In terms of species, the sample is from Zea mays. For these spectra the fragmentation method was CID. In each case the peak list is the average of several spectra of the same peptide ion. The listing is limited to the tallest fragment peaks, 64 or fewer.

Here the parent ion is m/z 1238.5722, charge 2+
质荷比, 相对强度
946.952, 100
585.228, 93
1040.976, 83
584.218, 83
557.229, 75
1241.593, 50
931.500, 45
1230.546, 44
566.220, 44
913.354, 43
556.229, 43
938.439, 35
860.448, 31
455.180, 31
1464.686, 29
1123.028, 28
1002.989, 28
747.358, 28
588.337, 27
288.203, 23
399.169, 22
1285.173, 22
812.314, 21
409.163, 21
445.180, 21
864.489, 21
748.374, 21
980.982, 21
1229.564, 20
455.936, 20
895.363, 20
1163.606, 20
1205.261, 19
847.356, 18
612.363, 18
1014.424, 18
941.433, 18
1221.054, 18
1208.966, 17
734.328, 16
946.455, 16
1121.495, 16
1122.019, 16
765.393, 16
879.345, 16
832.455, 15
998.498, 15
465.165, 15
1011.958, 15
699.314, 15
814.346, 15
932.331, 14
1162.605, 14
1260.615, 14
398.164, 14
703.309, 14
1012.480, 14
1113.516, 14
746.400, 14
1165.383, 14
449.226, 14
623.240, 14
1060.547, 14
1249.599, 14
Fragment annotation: 288.20 y2+ | 398.16 b3+ | 455.18 b4+ | 556.23 a5+ | 566.22 b5-H2O+ | 584.22 b5+ | 747.36 y6+ | 812.31 b7+ | 860.45 y7+ | 895.36 b8-H2O+ | 913.35 b8+ | 931.50 y8+ | 938.44 y17-NH3++ | 946.95 y17++ | 1002.99 y18-NH3++ | 1012.48 b9+ | 1060.55 y9+ | 1121.50 y20++ | 1229.56 precursor-H2O++ | 1230.55 y11-H2O+ | 1464.69 y13+
Candidates:
1. FSYGEPMTVESSTQ(+0.98)AIC(+57.02)DLALR (0.99)
Mods: deamidation on Q14 and carbamidomethylation on C17
Elemental formula: C106H166N26O38S2
Order taken from the database: F1-S2, P6-M7, E10-T13, C17-A20, L21-R22